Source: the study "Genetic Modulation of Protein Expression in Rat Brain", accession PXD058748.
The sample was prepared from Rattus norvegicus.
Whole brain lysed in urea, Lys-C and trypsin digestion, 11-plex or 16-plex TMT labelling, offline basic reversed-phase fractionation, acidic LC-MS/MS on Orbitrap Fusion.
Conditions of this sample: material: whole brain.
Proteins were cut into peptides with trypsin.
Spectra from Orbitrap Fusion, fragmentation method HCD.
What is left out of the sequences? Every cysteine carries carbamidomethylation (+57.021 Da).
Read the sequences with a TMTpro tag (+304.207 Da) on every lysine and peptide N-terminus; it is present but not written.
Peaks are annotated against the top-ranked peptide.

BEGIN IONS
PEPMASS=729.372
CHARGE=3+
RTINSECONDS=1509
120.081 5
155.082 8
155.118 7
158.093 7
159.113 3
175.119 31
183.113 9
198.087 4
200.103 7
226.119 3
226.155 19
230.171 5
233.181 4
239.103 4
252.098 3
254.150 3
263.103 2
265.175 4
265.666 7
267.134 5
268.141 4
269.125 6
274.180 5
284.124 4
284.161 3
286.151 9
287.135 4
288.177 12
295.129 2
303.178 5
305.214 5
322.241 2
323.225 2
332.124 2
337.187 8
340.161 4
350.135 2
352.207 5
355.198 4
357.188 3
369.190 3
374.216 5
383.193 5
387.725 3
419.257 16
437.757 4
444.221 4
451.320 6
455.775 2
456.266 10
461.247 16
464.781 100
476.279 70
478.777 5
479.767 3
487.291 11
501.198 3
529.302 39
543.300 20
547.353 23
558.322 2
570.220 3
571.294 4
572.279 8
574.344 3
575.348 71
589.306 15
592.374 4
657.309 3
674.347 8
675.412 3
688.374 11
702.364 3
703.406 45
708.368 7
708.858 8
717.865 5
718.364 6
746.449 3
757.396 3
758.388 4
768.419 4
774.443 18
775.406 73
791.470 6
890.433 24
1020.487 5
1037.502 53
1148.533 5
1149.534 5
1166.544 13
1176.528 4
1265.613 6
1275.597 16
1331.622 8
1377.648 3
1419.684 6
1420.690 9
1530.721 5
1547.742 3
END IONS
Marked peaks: 175.12 y1 | 303.18 y2 | 374.22 y3 | 461.25 y4 | 589.31 y5 | 688.37 y6 | 775.41 y7 | 890.43 y8 | 1037.50 y9 | 1166.54 y10 | 1265.61 y11 | 419.26 b1 | 476.28 b2 | 575.35 b3 | 703.41 b4 | 774.44 b5 | 158.09 y1-NH3 | 286.15 y2-NH3 | 357.19 y3-NH3 | 444.22 y4-NH3 | 571.29 y5-H2O | 572.28 y5-NH3 | 757.40 y7-H2O | 1148.53 y10-H2O | 1419.68 y13-CH4SO | 1547.74 y14-CH4SO | 558.32 b3-NH3 | 547.35 a3 | 675.41 a4 | 746.45 a5 | 200.10 int QA | 263.10 int FD | 269.13 int QSA-H2O | 287.14 int QSA | 332.12 int FDS-H2O | 350.14 int FDS | 120.08 imm(F) | 305.21 cleaved tag | 1149.53 y10-H2O M+1 | 1420.69 y13-CH4SO M+1
Sequences that fit: {"NGVQAM(+15.99)VEFDSVQSAQR": "90%"}
Elemental formula: C85[13C]7H149N25[15N]2O32S | Intensity explained: 57% | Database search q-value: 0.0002 | Source protein: Heterogeneous nuclear ribonucleoprotein L (Hnrnpl, F1LQ48) | Residues: 227-243 | Order not shown by the fragments: none